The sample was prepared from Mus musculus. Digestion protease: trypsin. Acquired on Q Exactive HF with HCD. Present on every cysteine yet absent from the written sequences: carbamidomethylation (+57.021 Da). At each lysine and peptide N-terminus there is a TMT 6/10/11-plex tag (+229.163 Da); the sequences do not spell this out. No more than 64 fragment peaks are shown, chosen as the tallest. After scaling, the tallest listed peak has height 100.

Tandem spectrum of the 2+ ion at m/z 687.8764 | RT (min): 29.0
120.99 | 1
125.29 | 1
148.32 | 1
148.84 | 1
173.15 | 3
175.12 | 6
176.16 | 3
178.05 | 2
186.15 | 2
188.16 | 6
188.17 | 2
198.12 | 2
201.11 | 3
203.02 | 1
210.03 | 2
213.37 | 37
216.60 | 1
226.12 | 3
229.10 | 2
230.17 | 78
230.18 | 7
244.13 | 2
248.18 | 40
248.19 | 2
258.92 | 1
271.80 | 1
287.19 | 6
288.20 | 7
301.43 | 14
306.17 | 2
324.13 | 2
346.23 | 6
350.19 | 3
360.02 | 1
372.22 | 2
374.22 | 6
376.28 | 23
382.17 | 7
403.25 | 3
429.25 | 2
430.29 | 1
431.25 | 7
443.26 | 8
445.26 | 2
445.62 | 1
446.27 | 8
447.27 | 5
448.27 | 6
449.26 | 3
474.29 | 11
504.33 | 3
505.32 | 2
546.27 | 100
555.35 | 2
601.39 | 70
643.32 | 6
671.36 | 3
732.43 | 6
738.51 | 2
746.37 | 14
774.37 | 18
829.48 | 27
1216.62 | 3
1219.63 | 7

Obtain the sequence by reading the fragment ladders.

The 2+ precursor at m/z 687.8764 corresponds to a neutral mass of 1373.738 Da.

The y series is read from the C-terminus and starts from water plus a proton (19.018):
y1 376.28: +357.26 = K(+229.16)
y2 504.33: +128.05 = Q
y3 601.39: +97.06 = P
y4 732.43: +131.04 = M
y5 829.48: +97.05 = P
From the last y ion to the whole peptide (MH+): 545.27 = residues not identified by this step

b ions in order from the N-terminus, measured from a proton (1.007):
b1 287.19: +286.18 = G with the terminal +229.16
b2 374.22: +87.03 = S
b3 431.25: +57.03 = G
b4 546.27: +115.02 = D
b5 643.32: +97.05 = P
b6 774.37: +131.05 = M
(MH+ - H2O) less the final b ion: 582.36 = residues not identified by this step

The match is the peptide GSGDPMPQK. Its calculated mass is 1373.738 Da.

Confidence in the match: 99%
Annotated peaks:
mz,ion
198.12,PQ-CO internal
201.11,PM-CO internal
226.12,PQ internal
229.10,PM internal
230.17,cleaved tag
287.19,b1
346.23,a2
374.22,b2
376.28,y1
403.25,a3
431.25,b3
504.33,y2
546.27,b4
601.39,y3
643.32,b5
732.43,y4
746.37,a6
774.37,b6
829.48,y5